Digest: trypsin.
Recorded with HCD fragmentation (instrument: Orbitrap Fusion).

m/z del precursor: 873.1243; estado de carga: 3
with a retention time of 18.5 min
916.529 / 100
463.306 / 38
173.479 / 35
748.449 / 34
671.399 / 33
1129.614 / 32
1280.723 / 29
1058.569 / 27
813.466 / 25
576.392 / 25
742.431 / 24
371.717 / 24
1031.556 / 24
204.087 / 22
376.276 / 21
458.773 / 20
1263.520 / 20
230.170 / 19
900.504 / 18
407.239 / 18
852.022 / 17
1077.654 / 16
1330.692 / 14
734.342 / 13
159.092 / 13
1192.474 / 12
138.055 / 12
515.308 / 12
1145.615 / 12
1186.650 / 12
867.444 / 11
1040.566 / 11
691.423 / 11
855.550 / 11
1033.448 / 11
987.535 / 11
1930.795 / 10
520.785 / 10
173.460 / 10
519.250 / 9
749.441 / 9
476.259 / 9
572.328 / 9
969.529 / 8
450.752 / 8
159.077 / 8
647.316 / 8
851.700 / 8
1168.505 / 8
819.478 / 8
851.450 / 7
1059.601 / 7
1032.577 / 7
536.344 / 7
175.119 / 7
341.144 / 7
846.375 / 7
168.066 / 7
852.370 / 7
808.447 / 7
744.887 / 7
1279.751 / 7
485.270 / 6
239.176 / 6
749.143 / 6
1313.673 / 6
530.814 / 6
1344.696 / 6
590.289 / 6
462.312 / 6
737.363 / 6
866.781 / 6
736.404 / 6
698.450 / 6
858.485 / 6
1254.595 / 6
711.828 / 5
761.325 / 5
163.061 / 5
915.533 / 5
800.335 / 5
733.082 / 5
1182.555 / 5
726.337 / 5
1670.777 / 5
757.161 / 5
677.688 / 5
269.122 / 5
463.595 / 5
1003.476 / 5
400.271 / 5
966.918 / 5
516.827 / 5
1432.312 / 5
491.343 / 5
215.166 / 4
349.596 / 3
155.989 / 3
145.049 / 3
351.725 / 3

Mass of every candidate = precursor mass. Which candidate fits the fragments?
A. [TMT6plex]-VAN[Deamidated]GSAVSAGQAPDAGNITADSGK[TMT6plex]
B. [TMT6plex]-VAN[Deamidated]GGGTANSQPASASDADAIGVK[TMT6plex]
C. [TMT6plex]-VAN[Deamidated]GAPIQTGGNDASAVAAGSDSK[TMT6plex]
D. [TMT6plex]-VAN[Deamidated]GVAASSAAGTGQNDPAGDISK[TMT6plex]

Answer: D
b and y ions with a match: 6 for A, 4 for B, 5 for C and 24 for D.

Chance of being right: 98%
Peak annotations: 376.276 is y1 +K[TMT6plex], 463.306 is y2 +S, 576.392 is y3 +I, 691.423 is y4 +D, 748.449 is y5 +G, 819.478 is y6 +A, 916.529 is y7 +P, 458.773 is y7^2+, 1031.556 is y8 +D, 1145.615 is y9 +N, 1330.692 is y11 +GQ, 744.887 is y13^2+ +GT, 400.271 is b2 +[TMT6plex]-VA, 515.308 is b3 +N[Deamidated], 572.328 is b4 +G, 671.399 is b5 +V, 742.431 is b6 +A, 813.466 is b7 +A, 900.504 is b8 +S, 987.535 is b9 +S, 1058.569 is b10 +A, 1129.614 is b11 +A, 1186.650 is b12 +G, 1344.696 is b14 +TG, 1313.673 is y11-17, 969.529 is b9-18, 1040.566 is b10-18, 867.444 is parent-17^3+, 159.077 is internal AS, 230.170 is cleaved tag